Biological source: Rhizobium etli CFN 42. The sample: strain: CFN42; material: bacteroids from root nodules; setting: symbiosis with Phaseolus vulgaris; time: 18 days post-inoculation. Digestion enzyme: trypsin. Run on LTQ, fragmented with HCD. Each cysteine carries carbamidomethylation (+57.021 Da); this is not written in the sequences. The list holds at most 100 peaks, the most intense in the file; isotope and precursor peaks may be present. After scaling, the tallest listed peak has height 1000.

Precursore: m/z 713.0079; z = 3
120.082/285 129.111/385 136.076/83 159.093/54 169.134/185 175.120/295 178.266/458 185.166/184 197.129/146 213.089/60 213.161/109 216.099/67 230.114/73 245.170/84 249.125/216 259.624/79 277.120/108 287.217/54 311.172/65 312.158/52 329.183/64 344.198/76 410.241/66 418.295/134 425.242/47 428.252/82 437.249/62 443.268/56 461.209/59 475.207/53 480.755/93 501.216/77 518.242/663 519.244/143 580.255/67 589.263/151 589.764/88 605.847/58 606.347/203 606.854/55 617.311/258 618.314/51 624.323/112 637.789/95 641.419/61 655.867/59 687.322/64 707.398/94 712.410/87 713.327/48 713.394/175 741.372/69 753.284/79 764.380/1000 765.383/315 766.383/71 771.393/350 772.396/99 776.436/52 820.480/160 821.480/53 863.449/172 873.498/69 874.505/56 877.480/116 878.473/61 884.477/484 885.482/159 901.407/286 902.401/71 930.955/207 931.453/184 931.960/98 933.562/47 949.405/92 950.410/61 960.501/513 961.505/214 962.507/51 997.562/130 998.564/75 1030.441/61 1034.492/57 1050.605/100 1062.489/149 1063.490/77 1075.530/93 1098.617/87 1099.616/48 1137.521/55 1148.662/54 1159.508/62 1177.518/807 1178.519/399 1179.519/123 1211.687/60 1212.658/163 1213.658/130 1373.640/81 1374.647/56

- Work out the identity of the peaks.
  120.082	F immonium
169.134	int. PV-CO
175.120	y1
185.166	int. VL-CO
197.129	int. PV
213.089	int. DP
213.161	int. VL
249.125	a2
259.624	y4++
277.120	b2
312.158	int. DPV
344.198	int. PVF
425.242	int. PVLD
443.268	int. PVFV
475.207	b7++
480.755	y8++
501.216	y4-NH3
518.242	y4
519.244	y4 iso1
580.255	b9-H2O++
589.263	b9++
589.764	b9++ iso1
617.311	y5
618.314	y5 iso1
637.789	b10++
687.322	b11++
753.284	b5
764.380	y6
765.383	y6 iso1
766.383	y6 iso2
863.449	y7
930.955	y15++
931.453	y15++ iso1
931.960	y15++ iso2
949.405	b7
950.410	b7 iso1
960.501	y8
961.505	y8 iso1
962.507	y8 iso2
1034.492	a8
1062.489	b8
1063.490	b8 iso1
1075.530	y9
1159.508	b9-H2O
1177.518	b9
1178.519	b9 iso1
1179.519	b9 iso2
1373.640	b11
1374.647	b11 iso1

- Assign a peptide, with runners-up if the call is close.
  FECCRPVLDPVFVPMDR
Match probability: 99%
Alternatives: none found

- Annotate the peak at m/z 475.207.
  m/z 475.207, ion b7++, the first 7 residues (FECCRPV), charge 2+.